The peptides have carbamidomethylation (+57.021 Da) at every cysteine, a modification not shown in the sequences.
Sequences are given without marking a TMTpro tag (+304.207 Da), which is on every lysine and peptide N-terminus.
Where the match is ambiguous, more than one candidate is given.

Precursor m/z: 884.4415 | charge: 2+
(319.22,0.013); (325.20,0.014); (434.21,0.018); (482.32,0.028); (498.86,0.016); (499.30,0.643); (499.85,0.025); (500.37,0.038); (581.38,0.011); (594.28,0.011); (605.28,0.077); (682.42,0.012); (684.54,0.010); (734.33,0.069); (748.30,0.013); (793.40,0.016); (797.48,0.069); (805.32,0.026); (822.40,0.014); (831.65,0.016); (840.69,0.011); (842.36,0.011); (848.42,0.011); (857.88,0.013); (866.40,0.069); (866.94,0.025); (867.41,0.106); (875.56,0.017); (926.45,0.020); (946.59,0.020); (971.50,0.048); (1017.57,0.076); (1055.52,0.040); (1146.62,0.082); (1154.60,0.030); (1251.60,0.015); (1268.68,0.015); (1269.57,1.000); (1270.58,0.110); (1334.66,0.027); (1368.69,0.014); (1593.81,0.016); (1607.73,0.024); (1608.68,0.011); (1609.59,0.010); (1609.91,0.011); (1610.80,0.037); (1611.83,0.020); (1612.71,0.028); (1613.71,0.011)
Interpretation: EFTDEEVDPGAVR (0.99)
Mods: only the fixed ones; Formula: C70[13C]7H119N17[15N]2O28; Precursor error: +2.1 ppm; Explained intensity: 68%; From protein: Bifunctional F420 biosynthesis protein FbiB (fbiB, A0A291Q8U7); Precursor neutral mass: 1766.868 Da; Residues whose order the peaks leave open: P9-V12
Ions assigned:
482.32 y5-NH3
499.30 y5
581.38 b2
682.42 b3
797.48 b4
926.45 b5
971.50 y9
1055.52 b6
1154.60 b7
1251.60 b8-H2O
1269.57 b8
1270.58 b8 iso1
1334.66 y12
1593.81 b12

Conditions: Taxonomy: Streptomyces formicae. Recorded for this sample: material: whole-cell biomass; medium: SFM agar; time: 5 days growth. Digested with trypsin. Fragmentation by CID; spectra measured on Orbitrap Eclipse. The fragment scans are low resolution (about ±0.5 m/z).